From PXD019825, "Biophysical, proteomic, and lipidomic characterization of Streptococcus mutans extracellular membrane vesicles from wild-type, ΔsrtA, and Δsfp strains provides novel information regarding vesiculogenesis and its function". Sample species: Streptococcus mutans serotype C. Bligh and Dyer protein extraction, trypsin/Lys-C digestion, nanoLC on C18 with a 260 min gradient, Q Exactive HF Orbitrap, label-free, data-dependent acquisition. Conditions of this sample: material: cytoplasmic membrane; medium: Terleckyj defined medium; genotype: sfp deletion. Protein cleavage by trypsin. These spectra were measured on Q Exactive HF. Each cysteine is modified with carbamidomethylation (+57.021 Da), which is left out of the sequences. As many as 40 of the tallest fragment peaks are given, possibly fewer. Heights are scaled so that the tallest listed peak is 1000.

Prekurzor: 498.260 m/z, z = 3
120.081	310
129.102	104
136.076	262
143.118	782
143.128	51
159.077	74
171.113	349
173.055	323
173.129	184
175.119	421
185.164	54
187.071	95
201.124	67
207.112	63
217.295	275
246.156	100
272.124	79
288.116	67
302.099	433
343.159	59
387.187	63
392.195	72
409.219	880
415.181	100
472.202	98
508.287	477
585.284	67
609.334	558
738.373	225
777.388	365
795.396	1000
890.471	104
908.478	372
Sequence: AVGDEILGETVYAR (confidence 99%)
Mods: none
Elemental formula: C65H105N17O23
Theoretical neutral mass: 1491.7569 Da
Matched intensity: 90%
Cleavages seen: 11 of 13
Protein: CoA-binding protein (IGS65_006360, A0AAX1K0T3)
Position in protein: 57-70
Precursor neutral mass: 1491.758 Da
Stretches of unproven order: A1-V2, G3-D4
Identified fragments:
795.396  y7+
409.219  y3+
143.118  a2+
609.334  y5+
508.287  y4+
302.099  int GDE
175.119  y1+
908.478  y8+
777.388  y7-H2O+
171.113  b2+
173.055  int GD
136.076  imm Y
738.373  y6+
173.129  int TV-CO
890.471  y8-H2O+
246.156  y2+
415.181  int GDEI
472.202  b5+
187.071  int GE
272.124  int VGD
159.077  int GE-CO
392.195  y3-NH3+
288.116  int GET
201.124  int TV
585.284  b6+
387.187  int GETV
343.159  b4+